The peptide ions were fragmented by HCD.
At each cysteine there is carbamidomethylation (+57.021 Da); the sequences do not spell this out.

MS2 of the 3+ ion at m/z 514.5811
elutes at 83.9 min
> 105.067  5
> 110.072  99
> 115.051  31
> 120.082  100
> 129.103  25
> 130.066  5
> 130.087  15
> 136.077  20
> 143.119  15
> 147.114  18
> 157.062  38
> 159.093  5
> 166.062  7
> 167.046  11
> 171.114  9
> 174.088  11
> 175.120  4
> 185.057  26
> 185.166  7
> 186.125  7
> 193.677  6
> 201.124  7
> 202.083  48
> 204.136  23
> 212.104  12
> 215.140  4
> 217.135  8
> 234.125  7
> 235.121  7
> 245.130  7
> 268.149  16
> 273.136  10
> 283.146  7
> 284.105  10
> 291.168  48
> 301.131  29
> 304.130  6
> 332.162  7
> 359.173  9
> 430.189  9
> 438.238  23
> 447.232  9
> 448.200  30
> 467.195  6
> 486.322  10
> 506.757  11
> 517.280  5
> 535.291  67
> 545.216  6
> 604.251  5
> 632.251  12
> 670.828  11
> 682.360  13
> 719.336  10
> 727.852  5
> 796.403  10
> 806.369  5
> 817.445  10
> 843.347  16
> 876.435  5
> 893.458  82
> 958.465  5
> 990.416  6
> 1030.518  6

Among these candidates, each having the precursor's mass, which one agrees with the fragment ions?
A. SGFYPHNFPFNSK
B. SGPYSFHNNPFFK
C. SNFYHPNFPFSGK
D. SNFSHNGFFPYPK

SNFYHPNFPFSGK, listed as C. Per candidate, the matched b and y ions number 2 for A, 2 for B, 14 for C and 4 for D.

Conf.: firm, 99%
Annotated peaks: {"147.114": "y1", "204.136": "y2", "291.168": "y3", "438.238": "y4", "535.291": "y5", "268.149": "y5++", "682.360": "y6", "796.403": "y7", "893.458": "y8", "447.232": "y8++", "1030.518": "y9", "670.828": "y11++", "727.852": "y12++", "202.083": "b2", "129.103": "y1-H2O", "130.087": "y1-NH3", "186.125": "y2-H2O", "517.280": "y5-H2O", "876.435": "y8-NH3", "506.757": "y9-H2O++", "719.336": "y12-NH3++", "185.057": "b2-NH3", "632.251": "b5-NH3", "843.347": "b7-NH3", "990.416": "b8-NH3", "174.088": "a2", "212.104": "int. PN", "217.135": "int. FP-CO", "235.121": "int. HP", "245.130": "int. FP", "273.136": "int. YH-CO", "301.131": "int. YH", "332.162": "int. PFS", "359.173": "int. PNF", "448.200": "int. FYH", "110.072": "imm H", "120.082": "imm F", "136.077": "imm Y"}